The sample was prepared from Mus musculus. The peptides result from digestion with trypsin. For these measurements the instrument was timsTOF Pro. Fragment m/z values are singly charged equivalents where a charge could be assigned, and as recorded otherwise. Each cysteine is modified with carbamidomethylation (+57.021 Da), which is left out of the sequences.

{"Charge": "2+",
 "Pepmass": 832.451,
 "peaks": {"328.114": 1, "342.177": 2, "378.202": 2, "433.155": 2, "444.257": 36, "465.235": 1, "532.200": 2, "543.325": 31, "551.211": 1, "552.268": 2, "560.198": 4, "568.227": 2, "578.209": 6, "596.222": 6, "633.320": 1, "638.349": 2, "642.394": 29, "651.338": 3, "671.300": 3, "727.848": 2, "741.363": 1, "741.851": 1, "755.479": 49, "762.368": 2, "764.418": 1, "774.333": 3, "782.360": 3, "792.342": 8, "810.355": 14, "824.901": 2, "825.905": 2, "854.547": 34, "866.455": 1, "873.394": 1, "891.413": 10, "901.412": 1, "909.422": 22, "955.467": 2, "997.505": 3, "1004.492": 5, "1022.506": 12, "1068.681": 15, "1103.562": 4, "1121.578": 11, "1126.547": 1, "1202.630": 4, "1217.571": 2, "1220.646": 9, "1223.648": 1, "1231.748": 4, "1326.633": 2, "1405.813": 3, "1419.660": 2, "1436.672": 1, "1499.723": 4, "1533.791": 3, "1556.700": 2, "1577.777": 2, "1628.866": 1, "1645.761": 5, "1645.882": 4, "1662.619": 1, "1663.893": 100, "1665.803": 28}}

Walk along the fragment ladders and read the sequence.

The neutral mass of the precursor (m/z 832.451, 2+) is 1662.887 Da.

y series (read from the C-terminus; start 19.018, water plus a proton):
y ion 444.257: +425.239 = residues not identified by this step
y ion 543.325: +99.068 = V
y ion 642.394: +99.069 = V
y ion 755.479: +113.085 = L/I
y ion 854.547: +99.068 = V
y ion 1068.681: +214.134 = a gap that fits L/I + T (order open)
y ion 1231.748: +163.067 = Y
y ion 1405.813: +174.065 = perhaps S + S
From the last y ion to the whole peptide (MH+): 258.08 = perhaps E + E

b series, read from the N-terminus, starting from a proton (1.007):
b ion 433.155: +432.148 = residues not identified by this step
b ion 596.222: +163.067 = Y
b ion 810.355: +214.133 = a gap that fits L/I + T (order open)
b ion 909.422: +99.067 = V
b ion 1022.506: +113.084 = L/I
b ion 1121.578: +99.072 = V
b ion 1220.646: +99.068 = V
Delta mass, final b ion to full peptide (MH+ minus water): 425.24 = residues not identified by this step

Together the steps give [258.08][174.065]Y[214.133]VLVV[425.239], with each open stretch written as its mass. L = Leu or Ile.

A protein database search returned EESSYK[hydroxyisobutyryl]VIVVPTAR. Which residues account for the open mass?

258.08 = EE (calculated 258.085)
174.065 = SS (calculated 174.064)
214.133 = K[hydroxyisobutyryl] (calculated 214.132)
425.239 = PTAR (calculated 425.239)
Whole peptide: calculated 1662.883 Da, measured 1662.887.

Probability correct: 90%
Labelled peaks: y(4) at 444.257, y(5) at 543.325, y(6) at 642.394, y(7) at 755.479, y(8) at 854.547, y(9) at 1068.681, y(10) at 1231.748, y(12) at 1405.813, b(4) at 433.155, b(5) at 596.222, b(6) at 810.355, b(7) at 909.422, b(8) at 1022.506, b(9) at 1121.578, b(10) at 1220.646, b(3)-H2O at 328.114, b(5)-H2O at 578.209, b(6)-H2O at 792.342, b(7)-H2O at 891.413, b(8)-H2O at 1004.492, b(9)-H2O at 1103.562, b(10)-H2O at 1202.630, a(5) at 568.227, a(6) at 782.360, precursor at 1663.893, int. YK[hydroxyisobutyryl] at 378.202, int. SYK[hydroxyisobutyryl] at 465.235, int. SSYK[hydroxyisobutyryl] at 552.268